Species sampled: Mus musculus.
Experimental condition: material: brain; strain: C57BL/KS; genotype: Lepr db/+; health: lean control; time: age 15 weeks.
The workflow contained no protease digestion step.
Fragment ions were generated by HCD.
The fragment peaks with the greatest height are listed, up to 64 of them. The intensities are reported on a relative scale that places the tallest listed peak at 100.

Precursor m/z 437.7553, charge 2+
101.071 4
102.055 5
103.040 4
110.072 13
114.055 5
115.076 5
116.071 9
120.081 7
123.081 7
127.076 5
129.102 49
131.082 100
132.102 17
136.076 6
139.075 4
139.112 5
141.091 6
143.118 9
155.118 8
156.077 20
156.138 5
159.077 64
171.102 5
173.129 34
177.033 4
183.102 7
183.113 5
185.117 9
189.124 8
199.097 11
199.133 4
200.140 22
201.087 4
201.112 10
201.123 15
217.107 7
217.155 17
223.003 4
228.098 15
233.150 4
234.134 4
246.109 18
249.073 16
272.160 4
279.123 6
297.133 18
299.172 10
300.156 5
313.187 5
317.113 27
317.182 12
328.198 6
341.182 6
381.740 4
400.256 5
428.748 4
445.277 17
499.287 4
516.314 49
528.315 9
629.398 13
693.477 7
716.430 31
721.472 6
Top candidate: SASLAKQGL
Confidence: very strong, 99%
Mods: none
Monoisotopic mass: 873.4920 Da
Precursor mass error: +4.6 ppm
Backbone bonds with an ion: 7 of 8
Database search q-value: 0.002
Species: Mus musculus
Order not fixed by the main ion series: S1-A2
Fragment annotation: 132.102 [y1]; 189.124 [y2]; 317.182 [y3]; 445.277 [y4]; 516.314 [y5]; 629.398 [y6]; 716.430 [y7]; 159.077 [b2]; 246.109 [b3]; 299.172 [y3-H2O]; 300.156 [y3-NH3]; 499.287 [y5-NH3]; 228.098 [b3-H2O]; 341.182 [b4-H2O]; 131.082 [a2]; 428.748 [prec-H2O++]; 173.129 [int SL-CO]; 183.113 [int SL-H2O]; 200.140 [int AK]; 201.123 [int SL]; 272.160 [int ASL]; 328.198 [int AKQ]; 400.256 [int SLAK]; 101.071 [imm Q]